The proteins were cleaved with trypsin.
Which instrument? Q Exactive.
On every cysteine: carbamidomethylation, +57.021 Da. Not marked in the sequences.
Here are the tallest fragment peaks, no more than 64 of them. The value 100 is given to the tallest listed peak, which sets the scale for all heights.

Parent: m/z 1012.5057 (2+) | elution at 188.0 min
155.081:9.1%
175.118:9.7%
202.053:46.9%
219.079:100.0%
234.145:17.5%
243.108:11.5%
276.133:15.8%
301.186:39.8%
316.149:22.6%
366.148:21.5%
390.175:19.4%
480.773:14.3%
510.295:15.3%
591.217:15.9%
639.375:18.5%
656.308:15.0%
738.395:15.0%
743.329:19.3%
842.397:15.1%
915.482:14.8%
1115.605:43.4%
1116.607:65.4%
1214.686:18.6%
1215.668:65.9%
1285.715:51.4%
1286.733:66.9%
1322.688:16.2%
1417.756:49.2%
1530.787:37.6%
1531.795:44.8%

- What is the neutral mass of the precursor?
  The value is 2022.997 Da, the product of (m/z − 1.00728) and 2.

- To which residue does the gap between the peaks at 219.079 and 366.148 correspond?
  A difference of 147.069 is observed; it matches phenylalanine (F), residue mass 147.068.

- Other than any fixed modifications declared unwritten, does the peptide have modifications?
  Yes, it has oxidation on M2.

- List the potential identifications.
  #1 AM[+15.9949]FQNMAVSLFEHELIK (confidence 99%)

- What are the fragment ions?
  b2-CH4SO 155.081, b2 219.079, b3 366.148, FQN internal 390.175, b5-NH3 591.217, y5 639.375, y7 915.482, y9 1115.605, y10 1214.686, y11 1285.715, y13 1530.787, y13 isotope 1531.795